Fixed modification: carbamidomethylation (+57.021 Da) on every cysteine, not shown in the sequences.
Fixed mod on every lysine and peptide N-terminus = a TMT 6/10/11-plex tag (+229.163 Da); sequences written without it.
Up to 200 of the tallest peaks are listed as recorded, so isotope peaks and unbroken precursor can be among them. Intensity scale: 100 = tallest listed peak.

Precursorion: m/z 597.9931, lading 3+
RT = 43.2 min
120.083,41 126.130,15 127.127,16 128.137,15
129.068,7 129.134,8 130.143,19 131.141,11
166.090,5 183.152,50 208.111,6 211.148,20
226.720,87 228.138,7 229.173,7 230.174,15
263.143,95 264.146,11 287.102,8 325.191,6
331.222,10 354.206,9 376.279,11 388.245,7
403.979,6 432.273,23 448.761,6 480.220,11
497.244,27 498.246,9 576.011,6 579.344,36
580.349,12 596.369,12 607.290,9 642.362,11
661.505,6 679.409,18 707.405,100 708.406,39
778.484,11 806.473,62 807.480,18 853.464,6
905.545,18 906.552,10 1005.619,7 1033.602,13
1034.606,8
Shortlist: {"TTFQVVQPINGDPF": "99%"}
PTMs: only the fixed ones; Formula: C80[13C]4H127N18[15N]O24; Monoisotopic mass: 1790.9406 Da; Mass error: +9.4 ppm; Cleavages seen: 9 of 13; Protein match: Photosystem I reaction center subunit XI, chloroplastic (PSAL, Q9SUI4); Observed mass: 1790.957 Da; Peptide ends: one end was not made by the enzyme
Peak assignments: 166.090 y1+, 263.143 y2+, 331.222 b1+, 432.273 b2+, 579.344 b3+, 707.405 b4+, 806.473 b5+, 905.545 b6+, 1033.602 b7+, 679.409 a4+, 778.484 a5+, 1005.619 a7+, 183.152 int PI-CO, 211.148 int PI, 228.138 int QV, 287.102 int NGD, 325.191 int VQP, 497.244 int PINGD, 120.083 immonium F, 230.174 tag ion, 126.130 tag reporter, 127.127 tag reporter, 128.137 tag reporter, 129.134 tag reporter, 130.143 tag reporter, 131.141 tag reporter, 264.146 y2+ isotope, 498.246 int PINGD isotope, 580.349 b3+ isotope, 708.406 b4+ isotope, 807.480 b5+ isotope, 906.552 b6+ isotope, 1034.606 b7+ isotope

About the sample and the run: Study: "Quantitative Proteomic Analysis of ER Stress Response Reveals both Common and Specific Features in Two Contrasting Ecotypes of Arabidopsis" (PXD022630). The analysed material came from Arabidopsis thaliana. Sample conditions: material: whole seedlings. Digest: trypsin. MS2 spectra: HCD, acquired on Q Exactive.